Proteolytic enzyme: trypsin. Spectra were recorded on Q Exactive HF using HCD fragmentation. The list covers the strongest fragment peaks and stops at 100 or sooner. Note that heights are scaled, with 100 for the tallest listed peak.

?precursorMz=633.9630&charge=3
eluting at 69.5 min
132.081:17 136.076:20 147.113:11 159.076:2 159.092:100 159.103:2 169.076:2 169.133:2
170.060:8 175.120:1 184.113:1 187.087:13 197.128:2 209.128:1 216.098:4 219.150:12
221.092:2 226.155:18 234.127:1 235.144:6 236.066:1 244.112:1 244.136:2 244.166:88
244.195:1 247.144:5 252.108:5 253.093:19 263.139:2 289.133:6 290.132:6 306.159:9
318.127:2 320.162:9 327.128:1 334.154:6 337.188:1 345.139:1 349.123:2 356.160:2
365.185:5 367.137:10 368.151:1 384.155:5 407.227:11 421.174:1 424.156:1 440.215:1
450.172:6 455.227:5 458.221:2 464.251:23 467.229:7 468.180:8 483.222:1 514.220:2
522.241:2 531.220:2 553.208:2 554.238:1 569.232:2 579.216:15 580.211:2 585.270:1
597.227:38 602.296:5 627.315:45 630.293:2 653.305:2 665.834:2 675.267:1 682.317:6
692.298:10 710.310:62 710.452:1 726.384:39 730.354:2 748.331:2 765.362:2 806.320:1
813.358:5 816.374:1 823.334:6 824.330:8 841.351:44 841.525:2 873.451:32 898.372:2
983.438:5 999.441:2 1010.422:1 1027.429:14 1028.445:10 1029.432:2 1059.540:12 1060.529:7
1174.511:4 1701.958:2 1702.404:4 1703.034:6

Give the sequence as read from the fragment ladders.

The 3+ precursor ion, m/z 633.9630, has neutral mass 1898.867 Da.

y ladder as read from the C-terminus, with water plus a proton (19.018) as the base:
y1 147.113: +128.095 = K
y2 244.166: +97.053 = P
y3 407.227: +163.061 = Y
y4 464.251: +57.024 = G
y5 627.315: +163.064 = Y
y6 726.384: +99.069 = V
y7 873.451: +147.067 = F
y8 1059.540: +186.089 = W
From the end of the y ladder to the whole peptide (MH+): 840.33 = a gap, left open

b ladder, read from the N-terminal end, beginning with a proton (1.007):
b2 253.093: +252.086 = possibly D + H (order not shown)
b3 367.137: +114.044 = N
b4 468.180: +101.043 = T
b5 597.227: +129.047 = E
b6 710.310: +113.083 = L/I
b7 841.351: +131.041 = M
b8 1027.429: +186.078 = W
b9 1174.511: +147.082 = F

Reading, N- to C-terminus: {252.086}NTELMWFVYGYPK (unresolved stretches are given as masses). Mass does not tell L from I, so L stands for either.

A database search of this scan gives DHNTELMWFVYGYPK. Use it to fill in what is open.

DH weighs 252.086, for the gap of 252.086.
Total: 1898.866 Da calculated, 1898.867 Da from the precursor.

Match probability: 99%
Peaks accounted for: imm. Y (136.076); y1 (147.113); imm. W (159.092); internal NT (216.098); internal FV-CO (219.150); internal YG (221.092); y2-H2O (226.155); internal VY-CO (235.144); y2 (244.166); internal FV (247.144); internal HN (252.108); b2 (253.093); internal VY (263.139); internal MW-CO (290.132); internal WF-CO (306.159); internal MW (318.127); internal VYG (320.162); internal NTE-H2O (327.128); internal WF (334.154); internal NTE (345.139); b3-H2O (349.123); b3 (367.137); internal YGY (384.155); y3 (407.227); b7++ (421.174); b4-H2O (450.172); internal NTEL (458.221); y4 (464.251); internal FVYG (467.229); b4 (468.180); internal VYGY (483.222); b8++ (514.220); a5 (569.232); b5-H2O (579.216); b5 (597.227); y5 (627.315); a6 (682.317); b6-H2O (692.298); b6 (710.310); y6 (726.384); a7 (813.358); b7-H2O (823.334); b7-NH3 (824.330); b7 (841.351); y7 (873.451); a8 (999.441); b8 (1027.429); y8 (1059.540); b9 (1174.511)